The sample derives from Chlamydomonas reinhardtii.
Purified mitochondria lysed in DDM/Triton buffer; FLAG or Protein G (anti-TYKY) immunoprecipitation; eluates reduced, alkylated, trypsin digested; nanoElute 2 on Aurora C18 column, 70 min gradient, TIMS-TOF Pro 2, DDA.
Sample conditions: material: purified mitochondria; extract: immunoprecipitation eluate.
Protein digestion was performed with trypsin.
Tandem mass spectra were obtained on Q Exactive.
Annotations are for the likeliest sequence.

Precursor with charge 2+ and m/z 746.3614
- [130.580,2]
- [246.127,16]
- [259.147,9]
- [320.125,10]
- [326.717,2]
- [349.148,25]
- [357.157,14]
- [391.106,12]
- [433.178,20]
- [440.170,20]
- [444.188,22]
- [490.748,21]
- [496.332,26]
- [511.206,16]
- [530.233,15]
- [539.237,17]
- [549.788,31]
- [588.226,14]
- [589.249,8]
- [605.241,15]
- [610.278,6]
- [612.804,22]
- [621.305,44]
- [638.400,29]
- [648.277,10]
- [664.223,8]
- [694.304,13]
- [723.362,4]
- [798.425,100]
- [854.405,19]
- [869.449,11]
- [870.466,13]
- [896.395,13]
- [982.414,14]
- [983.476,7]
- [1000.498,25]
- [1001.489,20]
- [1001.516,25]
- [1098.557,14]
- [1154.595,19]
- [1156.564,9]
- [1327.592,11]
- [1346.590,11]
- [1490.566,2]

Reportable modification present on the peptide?
Yes. To be listed: carbamidomethylation on C8.

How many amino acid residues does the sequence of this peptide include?
Length: 14 residues.

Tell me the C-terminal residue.
K = lysine.

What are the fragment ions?
b3-H2O	320.13
internal GPMA	357.16
internal C(+57.02)AAH	440.17
y4	496.33
b6-H2O	605.24
y12-NH3++	612.80
y12++	621.31
y6	638.40
y7	798.43
y8	869.45
y9-NH3	983.48
y9	1000.50
y11	1154.60
b13-H2O	1327.59

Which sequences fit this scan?
SYSGPMAC(+57.02)AAHVLK
How sure: confident, 99%

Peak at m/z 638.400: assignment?
The annotation at m/z 638.400 is y6, which stands for the last 6 residues (AAHVLK), charge 1+.

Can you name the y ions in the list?
y4, y6, y7, y8, y9, y11 and y12.